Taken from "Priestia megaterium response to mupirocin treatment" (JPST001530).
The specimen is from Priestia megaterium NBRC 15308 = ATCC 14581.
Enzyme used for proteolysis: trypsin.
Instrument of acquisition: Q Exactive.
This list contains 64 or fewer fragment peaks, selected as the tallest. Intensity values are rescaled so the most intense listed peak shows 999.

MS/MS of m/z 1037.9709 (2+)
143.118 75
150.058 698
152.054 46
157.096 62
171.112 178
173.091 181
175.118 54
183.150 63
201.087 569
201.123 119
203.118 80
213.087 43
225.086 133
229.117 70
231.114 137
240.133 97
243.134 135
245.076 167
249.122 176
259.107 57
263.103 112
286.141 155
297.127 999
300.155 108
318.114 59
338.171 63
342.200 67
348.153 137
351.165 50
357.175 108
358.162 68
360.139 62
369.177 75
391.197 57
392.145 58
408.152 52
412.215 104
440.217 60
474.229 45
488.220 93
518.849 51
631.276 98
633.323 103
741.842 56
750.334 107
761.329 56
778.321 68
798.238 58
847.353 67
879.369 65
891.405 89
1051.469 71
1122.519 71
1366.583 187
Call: ADLGMTEEKFDELVAEFM
ID confidence: 90%
Next best: none close
Mass error: -0.1 ppm
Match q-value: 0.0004
Protein's organism: Priestia megaterium
Residues whose order the peaks leave open: A1-L3, T6-E8, K9-F10, D11-E12, L13-E16
Assignments: 150.058 y1+ | 286.141 internal DLG | 297.127 y2+ | 300.155 b3+ | 342.200 internal ELV | 348.153 internal AEF | 357.175 b4+ | 358.162 internal DEL | 360.139 internal TEE | 391.197 internal KFD | 392.145 internal FDE | 408.152 y3-H2O+ | 488.220 b5+ | 847.353 b8+ | 1122.519 b10+ | 1366.583 b12+